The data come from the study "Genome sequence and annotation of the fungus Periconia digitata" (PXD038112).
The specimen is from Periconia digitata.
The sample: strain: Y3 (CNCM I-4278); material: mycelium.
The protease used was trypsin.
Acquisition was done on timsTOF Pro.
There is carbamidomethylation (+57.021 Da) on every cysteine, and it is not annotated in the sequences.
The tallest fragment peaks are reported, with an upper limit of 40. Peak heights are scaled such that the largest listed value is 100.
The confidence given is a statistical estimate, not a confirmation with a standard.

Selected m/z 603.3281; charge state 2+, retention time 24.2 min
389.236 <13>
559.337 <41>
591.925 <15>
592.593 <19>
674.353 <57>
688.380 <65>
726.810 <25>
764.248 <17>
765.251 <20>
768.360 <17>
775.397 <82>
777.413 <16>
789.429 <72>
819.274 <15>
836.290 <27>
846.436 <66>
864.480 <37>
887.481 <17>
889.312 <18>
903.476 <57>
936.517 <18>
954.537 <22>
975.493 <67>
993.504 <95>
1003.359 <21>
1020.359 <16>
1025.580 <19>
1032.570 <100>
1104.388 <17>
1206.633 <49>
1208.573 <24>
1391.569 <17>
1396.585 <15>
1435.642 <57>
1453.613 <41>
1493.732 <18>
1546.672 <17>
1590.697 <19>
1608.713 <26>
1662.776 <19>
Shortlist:
1) VIFATGGITNGR (prob. 0.90)
Mods: none
Elemental formula: C53H88N16O16
Theoretical neutral mass: 1204.6564 Da
Mass error: -12.2 ppm
Explained intensity: 27%
Cleavages seen: 4 of 11
Organism: Periconia digitata
Neutral mass: 1204.642 Da
Order not shown by the fragments: V1-I2, G6-R12
Peak identities: 674.353 is y7 | 775.397 is y8 | 846.436 is y9 | 993.504 is y10 | 975.493 is y10-H2O